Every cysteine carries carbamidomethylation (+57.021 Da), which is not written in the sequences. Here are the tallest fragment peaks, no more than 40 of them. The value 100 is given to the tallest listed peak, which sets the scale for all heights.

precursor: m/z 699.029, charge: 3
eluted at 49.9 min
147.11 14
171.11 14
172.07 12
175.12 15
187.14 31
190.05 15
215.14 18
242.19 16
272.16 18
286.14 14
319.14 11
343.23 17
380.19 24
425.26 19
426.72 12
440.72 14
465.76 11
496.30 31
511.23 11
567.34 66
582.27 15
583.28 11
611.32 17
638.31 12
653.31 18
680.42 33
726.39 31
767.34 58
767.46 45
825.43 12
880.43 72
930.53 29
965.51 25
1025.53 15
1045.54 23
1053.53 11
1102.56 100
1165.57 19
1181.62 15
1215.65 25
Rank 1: LEHMAANILGDYSLAAHIR - confident, 99%
PTMs: none | Molecular formula: C92H147N27O27S | Bonds covered: 15 of 18 | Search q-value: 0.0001 | Protein's organism: Psylliodes chrysocephalus | Observed mass: 2094.065 Da
Fragment annotation:
LG internal 171.11
y1 175.12
a2 215.14
SLA internal 272.16
LGD internal 286.14
b3 380.19
y3 425.26
b8++ 440.72
y8++ 465.76
y4 496.30
b4 511.23
y5 567.34
b5 582.27
b11++ 583.28
b6 653.31
y6 680.42
b7 767.34
y7 767.46
b8 880.43
y9 1045.54
y10 1102.56
b11 1165.57
y11 1215.65

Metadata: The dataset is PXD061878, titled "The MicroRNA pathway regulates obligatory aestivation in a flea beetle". Sample origin: Psylliodes chrysocephalus. Sample conditions: material: whole body, adult females (pool of 4). Digest: trypsin. Setup: Q Exactive, HCD.